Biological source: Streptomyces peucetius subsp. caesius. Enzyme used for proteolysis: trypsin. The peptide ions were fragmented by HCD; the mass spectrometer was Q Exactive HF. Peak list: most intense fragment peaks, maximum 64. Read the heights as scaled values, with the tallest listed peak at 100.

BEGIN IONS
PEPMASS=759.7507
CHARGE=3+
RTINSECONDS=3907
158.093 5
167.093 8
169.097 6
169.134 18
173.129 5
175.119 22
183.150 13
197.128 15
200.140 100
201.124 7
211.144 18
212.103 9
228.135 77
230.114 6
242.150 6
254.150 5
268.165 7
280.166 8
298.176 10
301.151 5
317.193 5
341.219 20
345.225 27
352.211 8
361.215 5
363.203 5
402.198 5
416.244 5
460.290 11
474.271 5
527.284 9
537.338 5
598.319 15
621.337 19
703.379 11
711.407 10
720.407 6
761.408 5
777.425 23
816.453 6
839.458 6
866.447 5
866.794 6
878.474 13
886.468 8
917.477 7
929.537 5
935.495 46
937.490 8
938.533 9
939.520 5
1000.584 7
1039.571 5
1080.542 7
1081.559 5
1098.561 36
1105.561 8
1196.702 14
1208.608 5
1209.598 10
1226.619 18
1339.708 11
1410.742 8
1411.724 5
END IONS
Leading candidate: [Carbamidomethyl]-AVLPVTTQALQYGTGVFEGIR
Chance of being right: 0.70
Runners-up: none of these (prob. 0.30)
Peak annotations: 158.093 -> y1-NH3, 169.134 -> internal PV-CO, 173.129 -> internal VT-CO, 175.119 -> y1, 183.150 -> internal LP-CO, 197.128 -> internal PV, 200.140 -> a2, 201.124 -> internal VT, 211.144 -> internal LP, 212.103 -> internal TQ-H2O, 228.135 -> b2, 230.114 -> internal TQ, 242.150 -> internal LQ, 280.166 -> internal PVT-H2O, 298.176 -> internal PVT, 301.151 -> internal TQA, 341.219 -> b3, 345.225 -> y3, 402.198 -> internal TTQA, 474.271 -> y4, 527.284 -> internal PVTTQ, 537.338 -> b5, 598.319 -> internal PVTTQA, 621.337 -> y5, 703.379 -> y6-NH3, 720.407 -> y6, 777.425 -> y7, 878.474 -> y8, 917.477 -> y9-H2O, 935.495 -> y9, 938.533 -> b9, 1080.542 -> y10-H2O, 1098.561 -> y10, 1208.608 -> y11-H2O, 1209.598 -> y11-NH3, 1226.619 -> y11, 1339.708 -> y12, 1410.742 -> y13